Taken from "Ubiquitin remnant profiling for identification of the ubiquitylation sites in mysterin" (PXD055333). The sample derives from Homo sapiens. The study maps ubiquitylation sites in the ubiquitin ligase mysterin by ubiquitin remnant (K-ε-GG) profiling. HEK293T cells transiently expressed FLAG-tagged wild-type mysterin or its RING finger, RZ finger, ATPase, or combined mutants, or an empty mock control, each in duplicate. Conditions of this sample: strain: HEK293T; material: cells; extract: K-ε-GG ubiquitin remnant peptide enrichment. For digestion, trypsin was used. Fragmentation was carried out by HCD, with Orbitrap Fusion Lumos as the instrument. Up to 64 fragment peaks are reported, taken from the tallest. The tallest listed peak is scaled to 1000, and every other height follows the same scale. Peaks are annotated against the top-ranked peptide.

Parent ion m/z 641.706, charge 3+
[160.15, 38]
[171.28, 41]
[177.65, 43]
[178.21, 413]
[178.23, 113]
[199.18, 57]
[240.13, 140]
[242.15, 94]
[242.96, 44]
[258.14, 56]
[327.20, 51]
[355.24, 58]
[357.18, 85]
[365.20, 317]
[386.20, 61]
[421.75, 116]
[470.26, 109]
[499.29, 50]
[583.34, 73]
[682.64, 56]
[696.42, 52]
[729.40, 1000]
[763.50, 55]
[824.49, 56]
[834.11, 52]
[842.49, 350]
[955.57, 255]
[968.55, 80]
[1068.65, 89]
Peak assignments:
240.13: b(3)-H2O
242.15: int(LQ)
258.14: b(3)
355.24: int(LQI)
357.18: int(LDQ)
365.20: y(5)(2+)
386.20: b(4)
421.75: y(6)(2+)
470.26: int(QILD)
499.29: b(5)
729.40: y(5)
824.49: y(6)-H2O
842.49: y(6)
955.57: y(7)
968.55: b(9)
1068.65: y(8)
Best hit: GSLQILDQLLLPK(gg)QSR (very likely)
Modifications: a diglycine remnant of ubiquitin on K13; Elemental formula: C84H147N25O26; Theoretical neutral mass: 1922.0949 Da; Bonds covered: 7 of 15; From protein: Methylthioribose-1-phosphate isomerase (MRI1, Q9BV20); Protein positions: 11-26; Measured neutral mass: 1922.096 Da